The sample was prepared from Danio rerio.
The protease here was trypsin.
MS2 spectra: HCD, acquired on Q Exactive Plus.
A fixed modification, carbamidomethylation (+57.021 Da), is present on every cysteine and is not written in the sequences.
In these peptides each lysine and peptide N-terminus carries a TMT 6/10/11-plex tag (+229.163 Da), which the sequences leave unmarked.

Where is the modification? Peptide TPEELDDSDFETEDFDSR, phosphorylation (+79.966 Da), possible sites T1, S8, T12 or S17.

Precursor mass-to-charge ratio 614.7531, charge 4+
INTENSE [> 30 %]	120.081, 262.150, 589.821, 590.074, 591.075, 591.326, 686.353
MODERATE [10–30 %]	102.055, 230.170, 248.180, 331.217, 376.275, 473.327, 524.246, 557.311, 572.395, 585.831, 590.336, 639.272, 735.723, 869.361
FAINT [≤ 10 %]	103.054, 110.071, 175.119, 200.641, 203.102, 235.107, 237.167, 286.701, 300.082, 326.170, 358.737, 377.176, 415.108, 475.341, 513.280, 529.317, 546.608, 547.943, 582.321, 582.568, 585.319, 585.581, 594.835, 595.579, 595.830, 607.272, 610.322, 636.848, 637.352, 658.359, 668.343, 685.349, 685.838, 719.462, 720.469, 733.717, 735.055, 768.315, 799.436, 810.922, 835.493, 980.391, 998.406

The assignment to S8 agrees with y7 at 869.361 and y8 at 998.406, while the assignment to T12 does not. For b1 at 331.217, b3 at 557.311 and b4 at 686.353, S8 gives a match and placement on T1 gives none. y2 at 262.150, y5 at 639.272 and y7 at 869.361 can be explained by S8 but not by S17. The position is S8, as in TPEELDDS[Phospho]DFETEDFDSR.

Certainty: near certain
Matched peaks: 102.055 is Imm-E, 120.081 is Imm-F, 175.119 is y1, 230.170 is whole tag, 262.150 is y2, 331.217 is b1, 377.176 is y3, 524.246 is y4, 529.317 is a3, 557.311 is b3, 639.272 is y5, 658.359 is a4, 668.343 is b4-H2O, 686.353 is b4, 768.315 is y6, 799.436 is b5, 869.361 is y7, 980.391 is y8-H2O, 998.406 is y8